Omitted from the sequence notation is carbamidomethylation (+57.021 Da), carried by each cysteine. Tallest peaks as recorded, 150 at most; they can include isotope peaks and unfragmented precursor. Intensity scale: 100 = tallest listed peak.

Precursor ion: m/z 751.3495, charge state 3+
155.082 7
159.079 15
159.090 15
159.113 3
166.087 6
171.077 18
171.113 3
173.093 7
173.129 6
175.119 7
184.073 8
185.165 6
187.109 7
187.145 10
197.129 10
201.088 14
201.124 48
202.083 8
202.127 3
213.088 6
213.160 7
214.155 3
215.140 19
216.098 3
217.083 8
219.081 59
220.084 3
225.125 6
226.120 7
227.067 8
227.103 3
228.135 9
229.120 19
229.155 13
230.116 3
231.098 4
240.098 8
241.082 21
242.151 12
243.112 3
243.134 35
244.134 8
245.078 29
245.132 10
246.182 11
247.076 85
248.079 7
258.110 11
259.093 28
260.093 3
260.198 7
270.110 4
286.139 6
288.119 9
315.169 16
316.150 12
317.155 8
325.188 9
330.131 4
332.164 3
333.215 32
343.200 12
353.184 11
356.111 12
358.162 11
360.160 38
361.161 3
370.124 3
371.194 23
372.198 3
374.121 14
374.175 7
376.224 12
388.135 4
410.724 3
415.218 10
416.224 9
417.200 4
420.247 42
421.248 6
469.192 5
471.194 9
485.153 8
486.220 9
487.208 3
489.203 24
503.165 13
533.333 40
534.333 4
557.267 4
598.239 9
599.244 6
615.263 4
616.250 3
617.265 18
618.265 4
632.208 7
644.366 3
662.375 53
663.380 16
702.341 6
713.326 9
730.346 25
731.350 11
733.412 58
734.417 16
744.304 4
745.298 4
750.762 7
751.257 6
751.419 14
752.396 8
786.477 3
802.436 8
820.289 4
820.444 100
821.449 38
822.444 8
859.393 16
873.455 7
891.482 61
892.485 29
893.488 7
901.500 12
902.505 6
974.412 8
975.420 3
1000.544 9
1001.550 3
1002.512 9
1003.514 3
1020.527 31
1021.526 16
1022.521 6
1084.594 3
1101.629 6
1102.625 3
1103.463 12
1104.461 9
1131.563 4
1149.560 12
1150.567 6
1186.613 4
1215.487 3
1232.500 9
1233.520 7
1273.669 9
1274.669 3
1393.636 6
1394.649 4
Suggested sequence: DMLEQLEDEEEASAELSSVK
Assignment confidence: confident, 99%
Formula: C92H150N22O41S | Calculated monoisotopic mass: 2251.0050 Da | Precursor error: +9.6 ppm | Explained intensity: 76% | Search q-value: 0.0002 | Taxon: Nematostella vectensis | Stretches of unproven order: D1-M2, V19-K20
Labelled peaks: 159.079 AS internal, 159.113 SV-CO internal, 173.093 EA-CO internal, 173.129 LS-CO internal, 187.109 SV internal, 201.088 EA internal, 201.124 LS internal, 202.127 LS internal M+1, 214.155 QL-CO internal, 215.140 LE-CO internal, 217.083 ED-CO internal, 219.081 a2+, 220.084 a2+ M+1, 225.125 LE-H2O internal, 227.067 ED-H2O internal, 229.155 y2-NH3+, 230.116 ASA internal, 231.098 EE-CO internal, 240.098 EQ-H2O internal, 241.082 EE-H2O internal, 242.151 QL internal, 243.134 LE internal, 245.078 ED internal, 245.132 ML internal, 246.182 y2+, 247.076 b2+, 248.079 b2+ M+1, 258.110 EQ internal, 259.093 EE internal, 270.110 EAS-H2O internal, 288.119 EAS internal, 330.131 EEA internal, 332.164 a3+, 333.215 y3+, 353.184 LEQ-H2O internal, 356.111 EDE-H2O internal, 358.162 LED internal, 360.160 b3+, 361.161 b3+ M+1, 370.124 EEE-H2O internal, 371.194 LEQ internal, 372.198 LEQ internal M+1, 374.121 EDE internal, 374.175 MLE internal, 388.135 EEE internal, 410.724 y8++, 417.200 ELSS internal, 420.247 y4+, 421.248 y4+ M+1, 471.194 b4-H2O+, 486.220 QLED internal, 487.208 LEDE internal, 489.203 b4+, 503.165 EDEE internal, 533.333 y5+, 534.333 y5+ M+1, 617.265 b5+, 618.265 b5+ M+1, 644.366 y6-H2O+, 662.375 y6+, 663.380 y6+ M+1, 713.326 b6-NH3+, 730.346 b6+, 731.350 b6+ M+1, 733.412 y7+, 734.417 y7+ M+1, 802.436 y8-H2O+, 820.444 y8+, 821.449 y8+ M+1, 859.393 b7+, 891.482 y9+, 892.485 y9+ M+1, 893.488 y9+ M+2, 974.412 b8+, 975.420 b8+ M+1, 1002.512 y10-H2O+, 1003.514 y10-H2O+ M+1, 1020.527 y10+, 1021.526 y10+ M+1, 1022.521 y10+ M+2, 1103.463 b9+, 1104.461 b9+ M+1, 1131.563 y11-H2O+, 1149.560 y11+, 1150.567 y11+ M+1, 1215.487 b10-NH3+, 1232.500 b10+, 1393.636 y13+, 1394.649 y13+ M+1

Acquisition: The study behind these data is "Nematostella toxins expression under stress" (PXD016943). The sample under study is from Nematostella vectensis. Recorded for this sample: material: whole polyps (3 females pooled); strain: North Carolina population; treatment: control (20 °C, normal conditions). Proteins were proteolysed with trypsin. Fragmentation by HCD; spectra measured on Q Exactive.